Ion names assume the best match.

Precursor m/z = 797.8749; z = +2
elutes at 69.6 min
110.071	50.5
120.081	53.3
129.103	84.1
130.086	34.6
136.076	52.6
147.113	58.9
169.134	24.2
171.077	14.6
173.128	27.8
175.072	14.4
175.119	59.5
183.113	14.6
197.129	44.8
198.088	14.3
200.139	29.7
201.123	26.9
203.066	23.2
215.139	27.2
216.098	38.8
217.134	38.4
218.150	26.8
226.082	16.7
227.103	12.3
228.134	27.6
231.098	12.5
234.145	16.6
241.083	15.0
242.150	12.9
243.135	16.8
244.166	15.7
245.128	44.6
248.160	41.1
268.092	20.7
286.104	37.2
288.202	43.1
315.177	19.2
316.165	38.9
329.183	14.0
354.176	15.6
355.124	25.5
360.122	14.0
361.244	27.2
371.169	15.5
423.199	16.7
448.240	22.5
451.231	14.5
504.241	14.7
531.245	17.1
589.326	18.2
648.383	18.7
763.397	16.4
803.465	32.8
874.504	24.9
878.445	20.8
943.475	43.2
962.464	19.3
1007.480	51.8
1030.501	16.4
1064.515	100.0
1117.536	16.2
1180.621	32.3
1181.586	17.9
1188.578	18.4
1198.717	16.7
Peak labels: 129.103: y1-H2O+; 130.086: y1-NH3+; 147.113: y1+; 175.072: a2+; 203.066: b2+; 248.160: y2+; 286.104: b3-H2O+; 329.183: int TNL; 361.244: y3+; 504.241: y9++; 531.245: b5+; 648.383: y6+; 878.445: y8+; 1007.480: y9+; 1064.515: y10+
Suggested sequence: DSTNLGEDDTSVITK
How sure: near certain
Modifications: none
Molecular formula: C64H107N17O30
Calculated monoisotopic mass: 1593.7370 Da
Precursor mass error: -1.1 ppm
Cleavages seen: 8 of 14
Precursor neutral mass: 1593.735 Da

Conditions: Source organism: Schistosoma mansoni. Conditions of this sample: material: male head; time: adult, 45 days after mouse infection; sex: male. The proteins were cleaved with trypsin.